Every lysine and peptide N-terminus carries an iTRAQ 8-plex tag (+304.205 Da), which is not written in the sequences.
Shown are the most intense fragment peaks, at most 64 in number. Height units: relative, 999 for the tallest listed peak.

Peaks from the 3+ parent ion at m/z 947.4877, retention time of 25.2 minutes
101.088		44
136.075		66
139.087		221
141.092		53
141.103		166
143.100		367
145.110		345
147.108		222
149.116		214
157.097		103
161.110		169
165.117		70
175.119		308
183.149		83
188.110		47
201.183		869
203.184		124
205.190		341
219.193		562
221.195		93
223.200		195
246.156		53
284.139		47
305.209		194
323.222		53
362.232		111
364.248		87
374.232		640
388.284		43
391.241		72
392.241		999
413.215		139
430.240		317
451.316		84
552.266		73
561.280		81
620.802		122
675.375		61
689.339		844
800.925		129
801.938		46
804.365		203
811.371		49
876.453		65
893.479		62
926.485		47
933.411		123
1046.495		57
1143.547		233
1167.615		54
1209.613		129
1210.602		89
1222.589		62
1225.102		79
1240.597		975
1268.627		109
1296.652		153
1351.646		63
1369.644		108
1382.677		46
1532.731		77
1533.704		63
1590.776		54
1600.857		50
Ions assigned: y1 (175.119), y2 (246.156), y4 (430.240), y5 (561.280), y7 (689.339), y8 (804.365), y9 (933.411), y10 (1046.495), y11 (1143.547), y12 (1240.597), y12 2+ (620.802), y13 (1369.644), y19 2+ (1225.102), b1 (392.241), b3 (675.375), b5 (876.453), b8 (1600.857), b8 2+ (800.925), y4-NH3 (413.215), y12-H2O (1222.589), a1 (364.248), int(PW) (284.139), int(PPIED) (552.266), immonium Y (136.075)
Candidate: SPWSNKYEPPIEDGAMPSAR, 0.99
Calculated monoisotopic mass: 2839.4424 Da | Error: -0.4 ppm | Backbone bonds with an ion: 14 of 19

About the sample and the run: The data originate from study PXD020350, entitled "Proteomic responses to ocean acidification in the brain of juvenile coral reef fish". The sample under study is from Acanthochromis polyacanthus. The study examines how elevated CO2 (short-term, long-term developmental and inter-generational exposure) affects the brain proteome of 5-week-old juvenile spiny damselfish whose parents were either behaviourally sensitive or tolerant to elevated CO2. Pools of three brains per treatment and parental phenotype were labelled with iTRAQ 8-plex, giving two experiments (two family lines) each mixing four CO2 treatments for two parental phenotypes. Recorded for this sample: material: whole brain; time: juvenile, 5 weeks old; extract: protein, tryptic peptides, SCX fractionated; mixed channels: control and elevated CO2 (short-term, long-term, inter-generational) for sensitive and tolerant parental phenotypes. Protein digestion was performed with trypsin. Mass spectrometer: Q Exactive HF.